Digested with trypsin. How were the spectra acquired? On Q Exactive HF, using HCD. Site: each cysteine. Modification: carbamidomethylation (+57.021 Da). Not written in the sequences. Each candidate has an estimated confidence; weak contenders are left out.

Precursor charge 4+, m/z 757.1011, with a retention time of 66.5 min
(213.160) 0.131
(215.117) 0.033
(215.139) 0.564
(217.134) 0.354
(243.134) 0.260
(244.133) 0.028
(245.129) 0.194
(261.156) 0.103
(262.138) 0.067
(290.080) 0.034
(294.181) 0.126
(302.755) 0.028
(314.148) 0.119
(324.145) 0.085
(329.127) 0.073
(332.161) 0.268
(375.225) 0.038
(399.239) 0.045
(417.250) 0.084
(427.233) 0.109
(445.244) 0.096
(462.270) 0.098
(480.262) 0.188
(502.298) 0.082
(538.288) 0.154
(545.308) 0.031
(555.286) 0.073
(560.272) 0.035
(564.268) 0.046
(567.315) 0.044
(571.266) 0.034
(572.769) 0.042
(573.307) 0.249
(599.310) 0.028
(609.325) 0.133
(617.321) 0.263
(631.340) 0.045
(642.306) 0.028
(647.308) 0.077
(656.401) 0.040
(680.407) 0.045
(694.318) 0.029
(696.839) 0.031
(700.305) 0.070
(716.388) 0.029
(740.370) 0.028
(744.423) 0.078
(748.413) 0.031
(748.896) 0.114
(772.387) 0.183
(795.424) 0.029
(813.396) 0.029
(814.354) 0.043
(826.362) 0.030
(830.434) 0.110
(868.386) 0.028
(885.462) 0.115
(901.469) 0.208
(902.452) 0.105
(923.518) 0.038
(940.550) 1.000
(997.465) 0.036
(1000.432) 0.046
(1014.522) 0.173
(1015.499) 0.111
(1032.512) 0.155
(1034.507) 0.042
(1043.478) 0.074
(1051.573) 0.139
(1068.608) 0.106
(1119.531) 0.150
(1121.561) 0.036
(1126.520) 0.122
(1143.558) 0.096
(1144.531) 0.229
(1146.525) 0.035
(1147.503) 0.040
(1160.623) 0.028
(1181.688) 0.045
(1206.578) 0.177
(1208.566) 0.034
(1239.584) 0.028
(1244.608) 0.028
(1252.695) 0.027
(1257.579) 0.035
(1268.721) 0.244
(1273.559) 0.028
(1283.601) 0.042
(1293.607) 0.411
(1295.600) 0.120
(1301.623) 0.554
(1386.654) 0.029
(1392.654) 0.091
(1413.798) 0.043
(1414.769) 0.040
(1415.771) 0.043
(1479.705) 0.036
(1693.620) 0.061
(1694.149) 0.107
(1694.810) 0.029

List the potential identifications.
LEGFTQHETTLECSVSSSMANVHWFK
Confidence: 0.99

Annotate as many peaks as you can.
| m/z | ion |
|---|---|
| 215.139 | a2+ |
| 1293.607 | y11+ |
| 617.321 | y4+ |
| 243.134 | b2+ |
| 1144.531 | b10+ |
| 901.469 | y7+ |
| 480.262 | y3+ |
| 1206.578 | y10+ |
| 1032.512 | y8+ |
| 1119.531 | y9+ |
| 294.181 | y2+ |
| 1126.520 | b10-H2O+ |
| 1015.499 | y8-NH3+ |
| 830.434 | y6+ |
| 647.308 | y11++ |
| 1043.478 | b9+ |
| 572.769 | b10++ |
| 1479.705 | y13+ |
| 560.272 | y9++ |
| 696.839 | y12++ |
| 1386.654 | b12+ |
| 813.396 | b7+ |
| 716.388 | y5+ |
| 599.310 | y4-H2O+ |
| 1273.559 | b23++ |
Likely also present: VLGTEELYAYLDK, charge 2, m/z 757.40; its peaks: b2+ 213.160, y2+ 262.138, y3+ 375.225, y4+ 538.288, y5+ 609.325, y6+ 772.387, y8+ 1014.522, y9+ 1143.558, y10+ 1244.608, y11+ 1301.623